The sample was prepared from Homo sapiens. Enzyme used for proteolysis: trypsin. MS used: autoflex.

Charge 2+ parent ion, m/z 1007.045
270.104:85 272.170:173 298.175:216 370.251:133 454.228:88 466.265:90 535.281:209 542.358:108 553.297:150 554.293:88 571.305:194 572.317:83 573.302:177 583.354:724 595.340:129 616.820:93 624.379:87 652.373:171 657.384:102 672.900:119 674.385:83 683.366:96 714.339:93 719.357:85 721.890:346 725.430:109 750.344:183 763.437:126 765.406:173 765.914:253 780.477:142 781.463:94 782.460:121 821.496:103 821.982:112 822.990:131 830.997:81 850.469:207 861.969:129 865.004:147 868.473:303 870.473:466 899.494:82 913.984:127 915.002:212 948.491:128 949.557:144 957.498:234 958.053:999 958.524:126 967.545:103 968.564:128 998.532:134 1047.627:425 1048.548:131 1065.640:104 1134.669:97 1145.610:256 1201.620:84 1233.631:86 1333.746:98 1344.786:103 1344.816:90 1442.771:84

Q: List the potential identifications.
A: VSSPLSPLSPGIKS[Phospho]PTIPR, 99%

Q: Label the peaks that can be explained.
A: 272.170 -> y2; 583.354 -> y5; 750.344 -> y6; 1048.548 -> y9; 1145.610 -> y10; 573.302 -> y10++; 616.820 -> y11++; 1442.771 -> y13; 721.890 -> y13++; 765.406 -> y14++; 870.473 -> y16++; 913.984 -> y17++; 957.498 -> y18++; 571.305 -> b6; 868.473 -> b9; 652.373 -> y6-H3PO4; 780.477 -> y7-H3PO4; 1047.627 -> y10-H3PO4; 1134.669 -> y11-H3PO4; 624.379 -> y12-H3PO4++; 1344.786 -> y13-H3PO4; 672.900 -> y13-H3PO4++; 821.496 -> y16-H3PO4++; 861.969 -> y16-NH3++; 865.004 -> y17-H3PO4++; 948.491 -> y18-H2O++; 466.265 -> b5-H2O; 553.297 -> b6-H2O; 763.437 -> b8-H2O; 850.469 -> b9-H2O; 765.914 -> b16-H3PO4++; 958.053 -> precursor-H3PO4++; 998.532 -> precursor-NH3++; 298.175 -> SPL internal; 595.340 -> PLSPLS internal